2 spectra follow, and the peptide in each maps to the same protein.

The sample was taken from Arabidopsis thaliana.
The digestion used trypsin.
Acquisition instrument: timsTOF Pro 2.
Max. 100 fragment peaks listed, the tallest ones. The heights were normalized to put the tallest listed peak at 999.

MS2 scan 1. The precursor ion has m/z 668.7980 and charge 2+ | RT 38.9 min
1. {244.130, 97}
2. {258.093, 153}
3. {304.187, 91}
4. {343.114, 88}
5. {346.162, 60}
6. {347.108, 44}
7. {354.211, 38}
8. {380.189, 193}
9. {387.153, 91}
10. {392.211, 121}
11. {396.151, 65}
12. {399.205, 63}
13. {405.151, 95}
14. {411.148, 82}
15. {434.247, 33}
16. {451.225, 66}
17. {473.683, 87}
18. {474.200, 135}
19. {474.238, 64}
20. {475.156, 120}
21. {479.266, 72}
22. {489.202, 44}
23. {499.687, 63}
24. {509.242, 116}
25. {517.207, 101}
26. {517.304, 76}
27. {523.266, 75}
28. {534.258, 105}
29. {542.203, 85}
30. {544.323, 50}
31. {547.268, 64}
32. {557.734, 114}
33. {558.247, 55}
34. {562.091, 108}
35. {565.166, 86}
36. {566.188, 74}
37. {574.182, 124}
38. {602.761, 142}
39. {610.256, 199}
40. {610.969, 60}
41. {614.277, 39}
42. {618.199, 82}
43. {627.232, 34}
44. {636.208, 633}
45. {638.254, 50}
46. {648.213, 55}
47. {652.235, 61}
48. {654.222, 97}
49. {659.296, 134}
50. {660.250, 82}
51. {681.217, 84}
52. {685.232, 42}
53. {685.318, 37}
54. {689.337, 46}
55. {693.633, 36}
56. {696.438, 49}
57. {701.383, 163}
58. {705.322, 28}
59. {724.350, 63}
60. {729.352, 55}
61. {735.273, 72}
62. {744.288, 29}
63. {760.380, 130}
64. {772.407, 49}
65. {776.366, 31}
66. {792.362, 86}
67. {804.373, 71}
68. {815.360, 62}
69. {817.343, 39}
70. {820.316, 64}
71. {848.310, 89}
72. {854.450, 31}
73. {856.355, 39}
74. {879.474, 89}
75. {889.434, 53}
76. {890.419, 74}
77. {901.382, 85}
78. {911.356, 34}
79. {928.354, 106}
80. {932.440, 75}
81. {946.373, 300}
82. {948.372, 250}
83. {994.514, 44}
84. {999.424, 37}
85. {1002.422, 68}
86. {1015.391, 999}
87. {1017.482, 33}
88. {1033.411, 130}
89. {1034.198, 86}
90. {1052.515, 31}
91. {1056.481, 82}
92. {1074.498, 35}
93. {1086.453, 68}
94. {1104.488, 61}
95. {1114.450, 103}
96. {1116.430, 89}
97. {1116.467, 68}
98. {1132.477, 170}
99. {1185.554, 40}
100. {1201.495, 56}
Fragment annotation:
- y3+ +VSV, 304.187
- y7+, 701.383
- y8+ +A, 772.407
- y9+ +C[Carbamidomethyl], 932.440
- b4+, 405.151
- b5+ +C[Carbamidomethyl], 565.166
- b6+ +A, 636.208
- b9+ +PNV, 946.373
- b10+ +S, 1033.411
- b11+ +V, 1132.477
- b3-H2O+, 258.093
- b6-H2O+, 618.199
- b9-H2O+, 928.354
- b10-H2O+, 1015.391
- b11-H2O+, 1114.450
- b12-H2O+, 1201.495
Hits:
#1 MSGEC[Carbamidomethyl]APNVSVSV (99%)

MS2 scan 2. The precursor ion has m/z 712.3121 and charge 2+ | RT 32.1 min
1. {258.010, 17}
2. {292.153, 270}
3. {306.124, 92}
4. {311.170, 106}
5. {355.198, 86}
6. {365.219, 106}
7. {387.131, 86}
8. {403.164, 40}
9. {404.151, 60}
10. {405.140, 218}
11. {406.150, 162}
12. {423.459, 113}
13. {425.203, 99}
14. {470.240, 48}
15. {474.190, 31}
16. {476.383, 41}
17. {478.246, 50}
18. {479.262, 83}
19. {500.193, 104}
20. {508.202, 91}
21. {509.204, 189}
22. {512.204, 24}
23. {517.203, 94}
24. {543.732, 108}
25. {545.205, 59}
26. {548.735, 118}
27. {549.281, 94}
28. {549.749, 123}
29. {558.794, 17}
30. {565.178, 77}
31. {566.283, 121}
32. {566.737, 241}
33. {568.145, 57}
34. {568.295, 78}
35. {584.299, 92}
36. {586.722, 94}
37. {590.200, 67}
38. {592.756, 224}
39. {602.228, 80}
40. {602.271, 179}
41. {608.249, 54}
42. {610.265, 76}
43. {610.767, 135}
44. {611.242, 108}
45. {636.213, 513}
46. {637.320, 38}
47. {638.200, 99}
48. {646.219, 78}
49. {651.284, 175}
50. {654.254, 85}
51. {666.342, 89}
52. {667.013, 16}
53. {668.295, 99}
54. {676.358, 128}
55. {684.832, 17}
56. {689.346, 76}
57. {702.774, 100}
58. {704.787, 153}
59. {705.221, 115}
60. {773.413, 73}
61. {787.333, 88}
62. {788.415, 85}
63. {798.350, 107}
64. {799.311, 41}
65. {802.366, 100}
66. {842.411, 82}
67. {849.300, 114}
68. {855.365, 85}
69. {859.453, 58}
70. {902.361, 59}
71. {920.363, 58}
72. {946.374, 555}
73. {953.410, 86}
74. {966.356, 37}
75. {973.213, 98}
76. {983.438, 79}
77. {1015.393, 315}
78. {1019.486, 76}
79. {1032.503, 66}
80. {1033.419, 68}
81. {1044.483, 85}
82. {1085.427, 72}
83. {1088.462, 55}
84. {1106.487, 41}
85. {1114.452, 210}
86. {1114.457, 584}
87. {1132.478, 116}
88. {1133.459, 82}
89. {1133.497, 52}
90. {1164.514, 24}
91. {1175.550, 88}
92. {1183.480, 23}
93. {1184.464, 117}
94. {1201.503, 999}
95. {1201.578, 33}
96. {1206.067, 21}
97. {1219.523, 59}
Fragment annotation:
- y3+ +SVS, 292.153
- y5+ +SV, 478.246
- y8+ +PNV, 788.415
- y9+ +A, 859.453
- y10+ +C[Carbamidomethyl], 1019.486
- b4+, 405.140
- b5+ +C[Carbamidomethyl], 565.178
- b6+ +A, 636.213
- b9+ +PNV, 946.374
- b10+ +S, 1033.419
- b11+ +V, 1132.478
- b12+ +S, 1219.523
- y9-NH3+, 842.411
- b4-H2O+, 387.131
- b10-H2O+, 1015.393
- b11-H2O+, 1114.457
- b12-H2O+, 1201.503
- int PNV, 311.170
Hits:
#1 MSGEC[Carbamidomethyl]APNVSVSVS (99%)

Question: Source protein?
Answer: Keratin, type II cytoskeletal 1 (KRT1, P04264, Homo sapiens).

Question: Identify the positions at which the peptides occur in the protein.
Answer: MSGECAPNVSVSV (493-505), MSGECAPNVSVSVS (493-506).

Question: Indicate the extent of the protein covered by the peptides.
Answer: covered=14; length=644 residues; coverage=2%